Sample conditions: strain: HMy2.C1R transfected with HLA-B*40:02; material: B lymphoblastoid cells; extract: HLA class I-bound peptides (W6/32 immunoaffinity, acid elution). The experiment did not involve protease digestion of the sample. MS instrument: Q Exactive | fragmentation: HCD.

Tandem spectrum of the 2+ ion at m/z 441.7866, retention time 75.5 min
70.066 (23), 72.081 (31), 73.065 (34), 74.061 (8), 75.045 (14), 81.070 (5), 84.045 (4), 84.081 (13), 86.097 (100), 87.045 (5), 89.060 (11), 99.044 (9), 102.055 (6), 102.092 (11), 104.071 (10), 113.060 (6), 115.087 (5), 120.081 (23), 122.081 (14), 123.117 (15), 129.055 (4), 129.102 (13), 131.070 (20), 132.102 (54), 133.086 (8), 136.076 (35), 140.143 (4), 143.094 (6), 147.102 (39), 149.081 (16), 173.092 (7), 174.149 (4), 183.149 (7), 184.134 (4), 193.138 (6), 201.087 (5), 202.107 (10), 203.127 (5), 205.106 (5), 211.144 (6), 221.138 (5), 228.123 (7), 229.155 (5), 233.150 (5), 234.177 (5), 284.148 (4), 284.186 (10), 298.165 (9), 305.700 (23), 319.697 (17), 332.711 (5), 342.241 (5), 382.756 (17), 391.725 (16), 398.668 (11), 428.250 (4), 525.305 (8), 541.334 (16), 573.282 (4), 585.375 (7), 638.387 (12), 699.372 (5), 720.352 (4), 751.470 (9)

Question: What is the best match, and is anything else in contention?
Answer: AEKVLPIL
Assignment confidence: good, 90%

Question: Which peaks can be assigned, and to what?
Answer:
ion	m/z
imm. P	70.066
imm. V	72.081
imm. E-H2O	84.045
imm. K-NH3	84.081
imm. L/I	86.097
imm. E	102.055
y1	132.102
a2	173.092
b2	201.087
b6^2	319.697
y3	342.241
b4	428.250
b5	541.334
b6	638.387
b7	751.470

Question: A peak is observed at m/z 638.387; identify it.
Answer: The peak at m/z 638.387 comes from b6, that is, the first 6 residues (AEKVLP), charge 1+.

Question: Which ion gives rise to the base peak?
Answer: The peak at m/z 86.097 comes from imm. L/I, that is, the immonium ion of leucine or isoleucine.

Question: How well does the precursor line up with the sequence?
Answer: The calculated m/z comes out at 441.7866, for an error of 0.0 ppm.

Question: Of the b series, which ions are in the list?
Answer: b2, b4, b5, b6 and b7.